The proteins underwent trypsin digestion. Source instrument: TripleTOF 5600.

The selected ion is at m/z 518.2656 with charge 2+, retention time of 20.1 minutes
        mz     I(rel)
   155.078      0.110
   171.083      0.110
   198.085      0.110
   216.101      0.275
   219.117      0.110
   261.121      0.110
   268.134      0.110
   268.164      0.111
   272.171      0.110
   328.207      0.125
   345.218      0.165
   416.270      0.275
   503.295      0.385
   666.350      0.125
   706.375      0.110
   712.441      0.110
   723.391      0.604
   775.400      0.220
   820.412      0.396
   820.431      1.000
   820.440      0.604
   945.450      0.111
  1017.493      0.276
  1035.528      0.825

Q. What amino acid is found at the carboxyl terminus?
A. R, that is, arginine.

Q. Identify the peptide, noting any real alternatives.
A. {"TNPGYSAIGR": "99%"}

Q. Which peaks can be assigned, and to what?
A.
820.43	y8
1035.53	precursor
723.39	y7
503.30	y5
216.10	b2
345.22	y3
666.35	y6
198.09	b2-H2O

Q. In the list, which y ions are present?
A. y3, y5, y6, y7 and y8.

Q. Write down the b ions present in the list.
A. b2.

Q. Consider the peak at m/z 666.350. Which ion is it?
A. The peak at m/z 666.350 belongs to y6, i.e. the last 6 residues (YSAIGR), charge 1+.